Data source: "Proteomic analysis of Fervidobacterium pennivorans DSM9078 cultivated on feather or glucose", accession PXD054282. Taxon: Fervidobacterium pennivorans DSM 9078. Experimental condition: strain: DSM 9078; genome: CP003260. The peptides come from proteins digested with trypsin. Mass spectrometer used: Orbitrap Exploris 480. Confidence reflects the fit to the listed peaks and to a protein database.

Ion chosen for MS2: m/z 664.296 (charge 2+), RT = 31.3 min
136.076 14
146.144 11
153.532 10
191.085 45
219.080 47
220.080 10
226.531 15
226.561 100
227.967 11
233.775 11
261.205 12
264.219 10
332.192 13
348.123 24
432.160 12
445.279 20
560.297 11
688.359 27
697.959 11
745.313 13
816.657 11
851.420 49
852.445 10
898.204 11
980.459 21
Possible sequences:
- M[Oxidation]AEEYGADLGGAK | 99%
PTMs: oxidation on M1; Chemical formula: C55H86N14O22S; Matched intensity: 51%; Cleavages seen: 7 of 12; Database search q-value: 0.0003; Protein: Fructose-1,6-bisphosphate aldolase, class II (Ferpe_0489, H9UAT4); Protein positions: 226-238; Taxon: Fervidobacterium pennivorans; Neutral mass: 1326.577 Da
Peak labels:
- 136.08: imm Y
- 191.09: a2
- 219.08: b2
- 332.19: y4
- 348.12: b3
- 445.28: y5
- 560.30: y6
- 688.36: y8
- 851.42: y9
- 980.46: y10